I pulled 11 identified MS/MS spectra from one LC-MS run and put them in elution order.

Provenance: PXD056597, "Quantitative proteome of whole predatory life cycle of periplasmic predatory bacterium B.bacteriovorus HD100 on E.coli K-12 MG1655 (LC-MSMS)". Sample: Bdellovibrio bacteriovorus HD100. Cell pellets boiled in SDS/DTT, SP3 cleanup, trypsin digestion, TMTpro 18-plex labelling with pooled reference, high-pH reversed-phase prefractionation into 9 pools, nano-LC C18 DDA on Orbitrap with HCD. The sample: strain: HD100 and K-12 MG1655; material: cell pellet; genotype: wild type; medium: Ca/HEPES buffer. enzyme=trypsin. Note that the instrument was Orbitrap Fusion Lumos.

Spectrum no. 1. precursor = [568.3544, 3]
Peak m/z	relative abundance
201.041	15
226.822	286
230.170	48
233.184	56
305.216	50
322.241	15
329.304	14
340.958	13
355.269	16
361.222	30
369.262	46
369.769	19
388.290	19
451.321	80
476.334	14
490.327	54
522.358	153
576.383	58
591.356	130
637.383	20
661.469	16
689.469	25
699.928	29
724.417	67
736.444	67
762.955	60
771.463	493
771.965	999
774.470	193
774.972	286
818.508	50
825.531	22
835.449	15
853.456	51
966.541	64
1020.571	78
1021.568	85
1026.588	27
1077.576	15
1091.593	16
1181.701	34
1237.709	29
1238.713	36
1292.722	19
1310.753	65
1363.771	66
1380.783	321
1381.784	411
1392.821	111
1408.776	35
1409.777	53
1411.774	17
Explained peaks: 451.321 [y1 +K(+304.21)], 522.358 [y2 +A], 637.383 [y3 +D], 724.417 [y4 +S], 853.456 [y5 +E], 966.541 [y6 +L], 369.262 [b1^2+ +(+304.21)-K(+304.21)], 490.327 [b3^2+ +LE], 1181.701 [b5 +SD], 591.356 [b5^2+], 835.449 [y5-H2O], 305.216 [cleaved tag]
What it could be:
- (+304.21)-K(+304.21)LESDAK(+304.21): 90%
Modifications: a TMTpro tag on the N-terminus, a TMTpro tag on K1 and a TMTpro tag on K7
Chemical formula: C57[13C]21H134N12[15N]6O22
Monoisotopic mass: 1702.0447 Da
Share of listed intensity explained: 15%
Protein match: DNA repair protein RecN (recN, Q6MII4)
Species: Bdellovibrio bacteriovorus
Precursor neutral mass: 1702.041 Da
Order not shown by the fragments: none

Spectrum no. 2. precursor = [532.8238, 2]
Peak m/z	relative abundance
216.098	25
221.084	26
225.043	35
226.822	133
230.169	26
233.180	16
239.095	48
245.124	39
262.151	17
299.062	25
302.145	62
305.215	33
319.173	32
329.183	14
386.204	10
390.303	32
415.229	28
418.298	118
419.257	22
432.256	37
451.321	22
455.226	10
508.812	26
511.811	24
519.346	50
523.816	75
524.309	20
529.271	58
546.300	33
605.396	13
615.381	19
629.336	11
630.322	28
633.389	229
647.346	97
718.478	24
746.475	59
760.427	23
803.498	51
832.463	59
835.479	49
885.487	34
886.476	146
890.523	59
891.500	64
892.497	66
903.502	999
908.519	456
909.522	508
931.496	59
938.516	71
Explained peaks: 262.151 [y2 +SR], 319.173 [y3 +G], 432.256 [y4 +L], 546.300 [y5 +N], 647.346 [y6 +T], 418.298 [b1 +(+304.21)-I], 519.346 [b2 +T], 633.389 [b3 +N], 746.475 [b4 +L], 803.498 [b5 +G], 890.523 [b6 +S], 245.124 [y2-NH3], 302.145 [y3-NH3], 415.229 [y4-NH3], 529.271 [y5-NH3], 629.336 [y6-H2O], 630.322 [y6-NH3], 615.381 [b3-H2O], 390.303 [a1], 605.396 [a3], 718.478 [a4], 523.816 [prec-H2O^2+], 524.309 [prec-NH3^2+], 329.183 [internal TNL], 386.204 [internal TNLG], 305.215 [cleaved tag]
What it could be:
- (+304.21)-ITNLGSR: 99%
Modifications: a TMTpro tag on the N-terminus
Chemical formula: C39[13C]7H82N12[15N]2O14
Monoisotopic mass: 1063.6310 Da
Share of listed intensity explained: 30%
Protein match: Methionine--tRNA ligase (metG, Q6MMA3)
Species: Bdellovibrio bacteriovorus
Precursor neutral mass: 1063.633 Da
Order not shown by the fragments: none

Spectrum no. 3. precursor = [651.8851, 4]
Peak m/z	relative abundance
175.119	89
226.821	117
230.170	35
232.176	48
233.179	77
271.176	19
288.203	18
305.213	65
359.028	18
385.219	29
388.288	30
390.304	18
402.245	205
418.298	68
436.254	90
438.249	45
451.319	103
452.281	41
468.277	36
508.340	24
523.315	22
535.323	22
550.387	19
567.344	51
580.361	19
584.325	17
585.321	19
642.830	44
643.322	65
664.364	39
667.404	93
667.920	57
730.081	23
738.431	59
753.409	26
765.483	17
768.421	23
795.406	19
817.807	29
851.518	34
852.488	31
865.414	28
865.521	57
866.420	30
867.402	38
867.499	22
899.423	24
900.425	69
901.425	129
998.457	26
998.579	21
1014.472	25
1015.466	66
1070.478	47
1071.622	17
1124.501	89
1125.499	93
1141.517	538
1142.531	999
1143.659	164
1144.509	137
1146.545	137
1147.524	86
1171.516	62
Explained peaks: 451.319 [y1 +K(+304.21)], 580.361 [y2 +E], 738.431 [y4 +AS], 438.249 [y5^2+ +H], 418.298 [b1 +(+304.21)-L], 765.483 [b9^2+], 865.521 [b11^2+ +AE], 390.304 [a1], 305.213 [cleaved tag]
What it could be:
- (+304.21)-LPASVEK(+304.21)PVAEHASEK(+304.21): 90%
Modifications: a TMTpro tag on the N-terminus, a TMTpro tag on K7 and a TMTpro tag on K16
Chemical formula: C98[13C]21H197N23[15N]6O34
Monoisotopic mass: 2603.5104 Da
Share of listed intensity explained: 9%
Protein match: Uncharacterized protein (Bd0225, Q6MR73)
Species: Bdellovibrio bacteriovorus
Precursor neutral mass: 2603.511 Da
Order not shown by the fragments: P2-V9, A10-E11, A13-S14

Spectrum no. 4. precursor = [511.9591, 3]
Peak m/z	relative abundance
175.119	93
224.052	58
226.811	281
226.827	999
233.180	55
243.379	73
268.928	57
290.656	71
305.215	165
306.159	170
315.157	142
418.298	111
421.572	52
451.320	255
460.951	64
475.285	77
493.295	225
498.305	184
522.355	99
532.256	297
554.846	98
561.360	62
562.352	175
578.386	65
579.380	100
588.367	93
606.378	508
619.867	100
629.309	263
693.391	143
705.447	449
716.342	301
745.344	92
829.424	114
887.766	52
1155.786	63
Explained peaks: 175.119 [y1 +R], 306.159 [y2 +M], 532.256 [y4 +PE], 629.309 [y5 +P], 315.157 [y5^2+], 716.342 [y6 +S], 829.424 [y7 +I], 493.295 [b2 +(+304.21)-TS], 606.378 [b3 +L], 705.447 [b4 +V], 475.285 [b2-H2O], 588.367 [b3-H2O], 578.386 [a3], 305.215 [cleaved tag]
What it could be:
- (+304.21)-TSLVISPPEMR: 99%
Modifications: a TMTpro tag on the N-terminus
Chemical formula: C61[13C]7H117N15[15N]2O20S
Monoisotopic mass: 1532.8557 Da
Share of listed intensity explained: 48%
Protein match: Type I restriction enzyme endonuclease subunit (hsdR, Q6MH63)
Species: Bdellovibrio bacteriovorus
Precursor neutral mass: 1532.855 Da
Order not shown by the fragments: T1-S2, P8-E9

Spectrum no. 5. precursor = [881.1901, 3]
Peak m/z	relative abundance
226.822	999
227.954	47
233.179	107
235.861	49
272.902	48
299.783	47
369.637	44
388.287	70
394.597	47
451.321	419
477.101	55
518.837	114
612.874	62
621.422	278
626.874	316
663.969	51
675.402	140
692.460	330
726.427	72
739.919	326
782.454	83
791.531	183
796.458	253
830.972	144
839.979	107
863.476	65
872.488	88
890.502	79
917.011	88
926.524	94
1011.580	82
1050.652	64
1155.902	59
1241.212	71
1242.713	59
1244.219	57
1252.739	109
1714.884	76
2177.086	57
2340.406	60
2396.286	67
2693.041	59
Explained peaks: 451.321 [y1 +K(+304.21)], 621.422 [y3 +GL], 692.460 [y4 +A], 791.531 [y5 +V], 1050.652 [y8 +STA], 518.837 [b4^2+], 1252.739 [b6 +SE], 626.874 [b6^2+], 675.402 [b7^2+ +P], 739.919 [b8^2+ +E], 796.458 [b9^2+ +L], 839.979 [b10^2+ +S], 890.502 [b11^2+ +T], 830.972 [b10-H2O^2+], 917.011 [b12-H2O^2+]
What it could be:
- (+304.21)-K(+304.21)ALDSEPELSTAVAGLK(+304.21): 99%
Modifications: a TMTpro tag on the N-terminus, a TMTpro tag on K1 and a TMTpro tag on K17
Chemical formula: C99[13C]21H204N22[15N]6O36
Monoisotopic mass: 2640.5520 Da
Share of listed intensity explained: 52%
Protein match: TPR-domain containing protein (Bd0126, Q6MRG0)
Species: Bdellovibrio bacteriovorus
Precursor neutral mass: 2640.548 Da
Order not shown by the fragments: K1-D4, S5-E6, G15-L16

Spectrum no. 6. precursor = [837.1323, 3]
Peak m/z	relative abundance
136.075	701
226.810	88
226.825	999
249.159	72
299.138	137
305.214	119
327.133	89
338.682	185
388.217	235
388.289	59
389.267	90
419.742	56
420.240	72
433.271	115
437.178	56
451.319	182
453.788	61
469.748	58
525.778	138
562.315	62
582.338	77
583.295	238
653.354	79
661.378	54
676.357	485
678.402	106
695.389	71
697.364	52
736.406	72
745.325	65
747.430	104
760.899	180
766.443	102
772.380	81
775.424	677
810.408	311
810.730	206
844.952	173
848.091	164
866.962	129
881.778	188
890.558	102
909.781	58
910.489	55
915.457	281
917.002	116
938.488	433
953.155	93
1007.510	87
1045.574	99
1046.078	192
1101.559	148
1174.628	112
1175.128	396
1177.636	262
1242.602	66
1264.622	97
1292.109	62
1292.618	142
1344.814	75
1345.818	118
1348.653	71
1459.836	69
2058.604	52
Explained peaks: 678.402 [y6], 890.558 [y8 +LV], 1344.814 [y12], 1459.836 [y13 +D], 1045.574 [y18^2+], 420.240 [b1 +(+304.21)-D], 583.295 [b2 +Y], 419.742 [b4^2+ +VR], 525.778 [b6^2+ +PD], 760.899 [b10^2+], 810.408 [b11^2+ +V], 866.962 [b12^2+ +L], 661.378 [y6-NH3], 136.075 [imm(Y)], 305.214 [cleaved tag], 1046.078 [y18^2+ isotope], 1345.818 [y12 isotope]
What it could be:
- (+304.21)-DYVRPDDVQQVLVPVLGHR: 99%
Modifications: a TMTpro tag on the N-terminus
Chemical formula: C106[13C]7H182N30[15N]2O32
Monoisotopic mass: 2508.3773 Da
Share of listed intensity explained: 27%
Protein match: Methanol dehydrogenase regulatory protein (moxR, Q6MGN9)
Species: Bdellovibrio bacteriovorus
Precursor neutral mass: 2508.375 Da
Order not shown by the fragments: V3-R4, P5-D6, V8-Q10, P14-R19

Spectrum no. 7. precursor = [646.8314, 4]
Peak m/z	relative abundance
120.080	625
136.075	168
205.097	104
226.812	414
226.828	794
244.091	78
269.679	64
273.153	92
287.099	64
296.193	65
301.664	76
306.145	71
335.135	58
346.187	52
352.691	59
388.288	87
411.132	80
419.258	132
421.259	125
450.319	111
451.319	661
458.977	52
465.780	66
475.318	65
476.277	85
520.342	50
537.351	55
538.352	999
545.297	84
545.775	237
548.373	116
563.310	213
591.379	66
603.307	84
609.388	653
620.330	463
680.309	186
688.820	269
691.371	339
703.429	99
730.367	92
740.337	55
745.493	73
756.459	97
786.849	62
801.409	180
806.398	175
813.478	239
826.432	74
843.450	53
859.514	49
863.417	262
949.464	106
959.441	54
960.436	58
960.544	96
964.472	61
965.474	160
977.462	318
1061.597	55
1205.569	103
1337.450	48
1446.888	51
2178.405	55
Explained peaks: 451.319 [y1 +K(+304.21)], 538.352 [y2 +S], 269.679 [y2^2+], 609.388 [y3 +A], 756.459 [y4 +F], 813.478 [y5 +G], 960.544 [y6 +F], 1061.597 [y7 +T], 419.258 [b1 +(+304.21)-N], 476.277 [b2 +G], 563.310 [b3 +S], 620.330 [b4 +G], 691.371 [b5 +A], 806.398 [b6 +D], 863.417 [b7 +G], 977.462 [b8 +N], 1205.569 [b10 +LD], 520.342 [y2-H2O], 591.379 [y3-H2O], 296.193 [y3-H2O^2+], 545.297 [b3-H2O], 603.307 [b4-NH3], 959.441 [b8-H2O], 960.436 [b8-NH3], 949.464 [a8], 205.097 [internal GF], 244.091 [internal GAD], 287.099 [internal DGN], 306.145 [internal GFT], 120.080 [imm(F)]
What it could be:
- (+304.21)-NGSGADGNLDNGFTFGFASK(+304.21): 99%
Modifications: a TMTpro tag on the N-terminus and a TMTpro tag on K20
Chemical formula: C101[13C]14H172N26[15N]4O37
Monoisotopic mass: 2583.2851 Da
Share of listed intensity explained: 60%
Protein match: Alginate export domain-containing protein (Bd3348, Q6MI29)
Species: Bdellovibrio bacteriovorus
Precursor neutral mass: 2583.296 Da
Order not shown by the fragments: L9-D10, N11-F13

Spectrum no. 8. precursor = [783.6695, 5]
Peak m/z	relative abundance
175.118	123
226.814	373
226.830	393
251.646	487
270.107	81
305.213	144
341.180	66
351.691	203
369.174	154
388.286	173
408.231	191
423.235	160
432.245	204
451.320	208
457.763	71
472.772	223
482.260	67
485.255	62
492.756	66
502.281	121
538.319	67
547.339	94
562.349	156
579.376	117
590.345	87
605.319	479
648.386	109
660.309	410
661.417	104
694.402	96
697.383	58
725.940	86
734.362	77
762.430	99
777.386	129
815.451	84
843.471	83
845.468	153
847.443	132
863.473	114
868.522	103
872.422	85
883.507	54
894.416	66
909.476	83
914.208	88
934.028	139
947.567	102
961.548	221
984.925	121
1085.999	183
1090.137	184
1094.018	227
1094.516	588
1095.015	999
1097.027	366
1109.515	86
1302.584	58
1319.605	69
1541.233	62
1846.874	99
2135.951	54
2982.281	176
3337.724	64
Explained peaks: 451.320 [y1 +K(+304.21)], 579.376 [y2 +Q], 694.402 [y3 +D], 843.471 [y9^2+], 1090.137 [y14^2+], 914.208 [y16^3+ +EK(+304.21)], 984.925 [y18^3+ +IV], 547.339 [b2 +(+304.21)-EI], 648.386 [b3 +T], 762.430 [b4 +N], 863.473 [b5 +T], 868.522 [b10^2+], 562.349 [y2-NH3], 934.028 [y11-NH3^2+], 845.468 [b5-H2O], 305.213 [cleaved tag]
What it could be:
- (+304.21)-EITNTVIVEK(+304.21)PVVVVK(+304.21)EESTIDQK(+304.21): 90%
Modifications: a TMTpro tag on the N-terminus, a TMTpro tag on K10, a TMTpro tag on K16 and a TMTpro tag on K24
Chemical formula: C151[13C]28H305N33[15N]8O53
Monoisotopic mass: 3913.3134 Da
Share of listed intensity explained: 19%
Protein match: Lipoprotein (Bd0415, Q6MQP5)
Species: Bdellovibrio bacteriovorus
Precursor neutral mass: 3913.311 Da
Order not shown by the fragments: E1-I2, I7-V8, E9-K10, P11-V15, K16-I21
Likely interfering peptide: (+304.21)-GENPLVDSYSAFFDNGRR (3+), giving 175.118 [y1], 502.281 [y4], 605.319 [b3], 815.451 [b5], 1319.605 [y11], 1846.874 [b14]

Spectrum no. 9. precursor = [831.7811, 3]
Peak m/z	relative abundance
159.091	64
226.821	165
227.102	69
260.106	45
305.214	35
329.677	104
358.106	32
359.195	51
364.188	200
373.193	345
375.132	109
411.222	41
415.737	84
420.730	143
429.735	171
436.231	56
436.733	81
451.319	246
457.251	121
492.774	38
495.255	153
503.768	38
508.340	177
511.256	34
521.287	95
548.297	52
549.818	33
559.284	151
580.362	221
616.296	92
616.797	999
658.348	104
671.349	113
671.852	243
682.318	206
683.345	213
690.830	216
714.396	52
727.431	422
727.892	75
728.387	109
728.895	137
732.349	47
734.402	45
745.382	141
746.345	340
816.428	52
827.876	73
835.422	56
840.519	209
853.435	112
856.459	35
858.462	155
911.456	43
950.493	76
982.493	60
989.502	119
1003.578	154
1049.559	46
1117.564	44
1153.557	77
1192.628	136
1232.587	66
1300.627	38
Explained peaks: 745.382 [y6], 816.428 [y7 +A], 1117.564 [y10 +DSV], 559.284 [y10^2+], 950.493 [b6], 1049.559 [b7 +V], 305.214 [cleaved tag]
What it could be:
- (+304.21)-IQGMTDVILTDSVALSNQQR: 90%
Modifications: a TMTpro tag on the N-terminus
Chemical formula: C99[13C]7H182N28[15N]2O36S
Monoisotopic mass: 2492.3229 Da
Share of listed intensity explained: 7%
Protein match: histidine kinase (Bd3359, Q6MI20)
Species: Bdellovibrio bacteriovorus
Precursor neutral mass: 2492.321 Da
Order not shown by the fragments: I1-D6, I8-T10, D11-V13, L15-R20
Likely interfering peptide: (+304.21)-TDHSIMQDMQYIFEK(+304.21) (3+), giving 451.319 [y1], 521.287 [b2], 580.362 [y2], 658.348 [b3], 727.431 [y3], 840.519 [y4], 858.462 [b5], 989.502 [b6], 1003.578 [y5], 1232.587 [b8]

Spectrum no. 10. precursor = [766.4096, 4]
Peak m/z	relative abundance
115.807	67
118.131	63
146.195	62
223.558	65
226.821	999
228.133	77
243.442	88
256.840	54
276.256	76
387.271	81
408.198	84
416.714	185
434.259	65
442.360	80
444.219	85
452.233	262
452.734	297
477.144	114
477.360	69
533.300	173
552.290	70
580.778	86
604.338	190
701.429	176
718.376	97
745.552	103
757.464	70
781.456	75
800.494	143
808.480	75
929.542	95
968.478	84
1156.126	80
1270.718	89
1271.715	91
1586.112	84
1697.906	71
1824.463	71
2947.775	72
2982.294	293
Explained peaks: 387.271 [y3 +LVR], 701.429 [y6 +SNI], 800.494 [y7 +V], 929.542 [y8 +E], 1270.718 [y12], 533.300 [b2 +(+304.21)-NN], 604.338 [b3 +A], 718.376 [b4 +N], 228.133 [internal GGL], 1271.715 [y12 isotope]
What it could be:
- (+304.21)-NNANNAISFVQVSEGGLNEVSNILVR: 90%
Modifications: a TMTpro tag on the N-terminus
Chemical formula: C125[13C]7H217N37[15N]2O44
Monoisotopic mass: 3061.6117 Da
Share of listed intensity explained: 23%
Precursor neutral mass: 3061.609 Da
Order not shown by the fragments: N1-N2, N5-E14, G15-N18, S21-I23, L24-R26

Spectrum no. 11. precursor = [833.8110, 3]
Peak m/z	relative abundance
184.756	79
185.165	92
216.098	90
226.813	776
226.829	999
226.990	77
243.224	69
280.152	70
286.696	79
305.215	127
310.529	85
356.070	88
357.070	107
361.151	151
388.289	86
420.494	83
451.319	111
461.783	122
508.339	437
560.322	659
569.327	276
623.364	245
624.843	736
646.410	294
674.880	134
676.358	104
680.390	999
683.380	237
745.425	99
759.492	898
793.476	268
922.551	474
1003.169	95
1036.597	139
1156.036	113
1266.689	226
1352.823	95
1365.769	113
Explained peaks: 451.319 [y1 +K(+304.21)], 508.339 [y2 +G], 623.364 [y3 +D], 680.390 [y4 +G], 793.476 [y5 +L], 646.410 [b3 +(+304.21)-IEV], 759.492 [b4 +L], 922.551 [b5 +Y], 1036.597 [b6 +N], 1266.689 [b8 +TE], 1365.769 [b9 +V], 216.098 [internal NT], 305.215 [cleaved tag]
What it could be:
- (+304.21)-IEVLYNTEVIEVLGDGK(+304.21): 99%
Modifications: a TMTpro tag on the N-terminus and a TMTpro tag on K17
Chemical formula: C101[13C]14H189N21[15N]4O35
Monoisotopic mass: 2498.4129 Da
Share of listed intensity explained: 45%
Protein match: Thioredoxin reductase (trxB, Q6MQT7)
Species: Bdellovibrio bacteriovorus
Precursor neutral mass: 2498.411 Da
Order not shown by the fragments: I1-V3, T7-E8, I10-V12